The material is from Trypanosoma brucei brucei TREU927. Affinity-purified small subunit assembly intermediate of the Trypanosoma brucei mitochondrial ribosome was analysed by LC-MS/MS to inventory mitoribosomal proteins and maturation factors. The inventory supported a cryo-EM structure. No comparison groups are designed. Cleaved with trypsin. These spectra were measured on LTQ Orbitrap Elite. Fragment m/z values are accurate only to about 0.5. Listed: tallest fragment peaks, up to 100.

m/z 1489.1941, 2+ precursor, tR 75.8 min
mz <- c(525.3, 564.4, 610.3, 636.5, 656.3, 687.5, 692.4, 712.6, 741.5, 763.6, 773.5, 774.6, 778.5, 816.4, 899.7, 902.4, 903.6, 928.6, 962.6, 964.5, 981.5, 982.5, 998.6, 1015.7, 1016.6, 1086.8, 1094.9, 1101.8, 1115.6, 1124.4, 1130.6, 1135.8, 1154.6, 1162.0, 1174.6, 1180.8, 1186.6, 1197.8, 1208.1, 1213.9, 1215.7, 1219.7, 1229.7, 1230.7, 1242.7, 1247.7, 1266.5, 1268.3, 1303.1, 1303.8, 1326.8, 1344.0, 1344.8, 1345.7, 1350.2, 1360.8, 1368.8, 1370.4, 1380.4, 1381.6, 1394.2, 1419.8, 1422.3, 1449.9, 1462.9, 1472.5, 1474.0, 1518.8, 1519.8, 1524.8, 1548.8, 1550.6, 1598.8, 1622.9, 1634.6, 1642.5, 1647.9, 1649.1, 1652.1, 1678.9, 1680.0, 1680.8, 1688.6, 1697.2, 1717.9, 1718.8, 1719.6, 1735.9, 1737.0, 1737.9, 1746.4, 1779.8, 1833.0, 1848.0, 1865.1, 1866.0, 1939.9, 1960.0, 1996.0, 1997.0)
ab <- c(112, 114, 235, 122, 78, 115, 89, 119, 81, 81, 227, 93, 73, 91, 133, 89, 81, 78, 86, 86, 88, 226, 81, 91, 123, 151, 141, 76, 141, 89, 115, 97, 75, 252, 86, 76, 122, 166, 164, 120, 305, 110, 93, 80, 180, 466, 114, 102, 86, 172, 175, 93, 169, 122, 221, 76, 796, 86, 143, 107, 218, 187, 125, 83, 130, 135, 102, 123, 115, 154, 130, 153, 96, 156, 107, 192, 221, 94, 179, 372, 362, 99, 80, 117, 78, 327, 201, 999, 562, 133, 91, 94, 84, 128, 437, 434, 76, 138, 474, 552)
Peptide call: LELQGDYYMEGGMFQEALEHYGVVAK, 0.99
Modified residues: none
Formula: C134H197N31O42S2
Theoretical neutral mass: 2976.3674 Da
Mass error: +2.1 ppm
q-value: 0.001
Organism: Trypanosoma brucei
Assignments:
ion	m/z
y6	636.5
y7	773.5
y8	902.4
y9	1015.7
y10	1086.8
y11	1215.7
y15	1678.9
y16	1735.9
y17	1865.1
y18	1996.0
y22^2	1247.7
b6	656.3
b8	982.5
b10	1242.7
y16-18	1717.9
b8-18	964.5
y9-17 or y18^2	998.6
y7 isotope	774.6
y15 isotope	1680.0
y16 isotope	1737.0
y17 isotope	1866.0
y18 isotope	1997.0